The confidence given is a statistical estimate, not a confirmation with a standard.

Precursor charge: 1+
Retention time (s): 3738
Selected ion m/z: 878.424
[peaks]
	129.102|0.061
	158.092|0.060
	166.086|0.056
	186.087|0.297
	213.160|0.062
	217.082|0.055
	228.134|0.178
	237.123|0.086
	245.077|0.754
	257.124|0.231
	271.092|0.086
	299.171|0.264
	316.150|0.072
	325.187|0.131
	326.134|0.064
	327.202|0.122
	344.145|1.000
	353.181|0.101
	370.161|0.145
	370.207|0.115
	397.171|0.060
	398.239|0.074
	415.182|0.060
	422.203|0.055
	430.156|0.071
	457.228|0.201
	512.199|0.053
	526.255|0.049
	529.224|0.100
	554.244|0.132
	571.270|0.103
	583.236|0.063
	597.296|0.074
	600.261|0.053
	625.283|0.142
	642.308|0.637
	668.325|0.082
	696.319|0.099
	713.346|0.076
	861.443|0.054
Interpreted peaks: 166.086 y1, 237.123 y2, 422.203 y4, 245.077 b2, 344.145 b3, 457.228 b4, 571.270 b5, 642.308 b6, 713.346 b7, 554.244 b5-NH3, 625.283 b6-NH3, 696.319 b7-NH3, 217.082 a2, 316.150 a3, 158.092 internal NA-CO, 186.087 internal NA, 213.160 internal VL, 228.134 internal LN, 257.124 internal NAA, 299.171 internal LNA, 327.202 internal VLN, 370.207 internal LNAA, 398.239 internal VLNA
ID: DEVLNAAF [high]
Mods: none
Molecular formula: C39H59N9O14
Calculated monoisotopic mass: 877.4181 Da
Bond coverage: 6 of 7
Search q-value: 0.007
Organism: Homo sapiens

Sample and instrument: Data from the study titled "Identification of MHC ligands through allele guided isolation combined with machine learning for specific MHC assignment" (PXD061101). This sample is of Homo sapiens origin. Conditions of this sample: strain: LP-1; material: cell line MHC class I immunopeptides; extract: sequential acetonitrile elution (mix). The peptides under study were measured in the absence of a protease digestion step. Instrument = Q Exactive; fragmentation = HCD.